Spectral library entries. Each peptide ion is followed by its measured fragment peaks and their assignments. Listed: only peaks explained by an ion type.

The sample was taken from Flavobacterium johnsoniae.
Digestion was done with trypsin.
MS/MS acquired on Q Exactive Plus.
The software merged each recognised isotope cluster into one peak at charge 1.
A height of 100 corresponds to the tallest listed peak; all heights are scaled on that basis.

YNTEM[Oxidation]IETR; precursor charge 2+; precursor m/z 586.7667
86.0970 19 immonium L/I
136.0758 100 immonium Y
276.1664 27 y2
405.2067 13 y3
518.2877 10 y4
895.4121 14 y7
Estimated probability: 0.99

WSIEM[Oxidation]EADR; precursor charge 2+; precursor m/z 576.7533
159.0918 77 immonium W
175.1183 26 y1
246.1239 22 a2
274.1185 32 b2
490.2284 15 y4
573.2610 15 y5-CH4SO
637.2610 42 y5
702.3033 17 y6-CH4SO
766.3058 63 y6
815.3930 20 y7-CH4SO
879.3873 76 y7
902.4212 23 y8-CH4SO
966.4157 100 y8
Estimated probability: 0.99

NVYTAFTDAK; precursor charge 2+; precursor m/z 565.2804
84.0812 26 immonium K-NH3
87.0558 6 a1
88.0396 13 immonium D
120.0809 39 immonium F
129.1019 24 y1-H2O
130.0860 7 y1-NH3
136.0755 99 immonium Y
147.1126 21 y1
186.1232 100 a2
214.1181 22 b2
218.1492 19 y2
247.1071 7 YT-H2O internal
265.1176 9 YT internal
333.1762 5 y3
434.2238 7 y4
581.2910 10 y5
652.3278 11 y6
753.3737 20 y7
916.4386 57 y8
Estimated probability: 0.99

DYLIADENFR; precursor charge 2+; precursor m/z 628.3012
102.0546 6 immonium E
120.0807 27 immonium F
136.0752 21 immonium Y
175.1186 11 y1
187.0703 3 AD internal
199.1797 12 LI-CO internal
227.1763 5 LI internal
251.1020 71 a2
279.0971 92 b2
392.1801 33 b3
436.2299 3 y3
565.2707 25 y4
680.2968 22 y5
751.3347 100 y6
864.4186 76 y7
977.4980 17 y8
Estimated probability: 0.99

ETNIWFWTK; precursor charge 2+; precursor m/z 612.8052
86.0968 100 immonium L/I
87.0555 13 immonium N
102.0553 15 a1
120.0810 37 immonium F
129.1021 22 y1-H2O
130.0862 11 y1-NH3
147.1127 24 y1
159.0921 15 immonium W
213.0871 18 b2-H2O
248.1602 18 y2
327.1297 21 b3-H2O
434.2394 26 y3
581.3062 23 y4
767.3845 58 y5
Estimated probability: 0.99

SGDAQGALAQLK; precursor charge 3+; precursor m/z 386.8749
84.0450 34 immonium Q-NH3
84.0812 7 immonium K-NH3
86.0969 100 immonium L/I
101.0713 20 immonium Q
129.0658 5 GA internal
129.1021 15 y1-H2O
145.0607 9 b2
147.1129 13 y1
157.1339 6 AL-CO internal
185.1281 7 AL internal
200.1027 26 AQ internal
260.0870 30 b3
260.1966 18 y2
313.1866 26 LAQ internal
331.1231 20 b4
370.2431 6 y3-H2O
371.2271 13 y3-NH3
459.2921 68 y4
498.1942 6 b6-H2O
499.1804 13 b6-NH3
516.2012 11 b6
572.3765 51 y5
700.4346 13 y7
Estimated probability: 0.99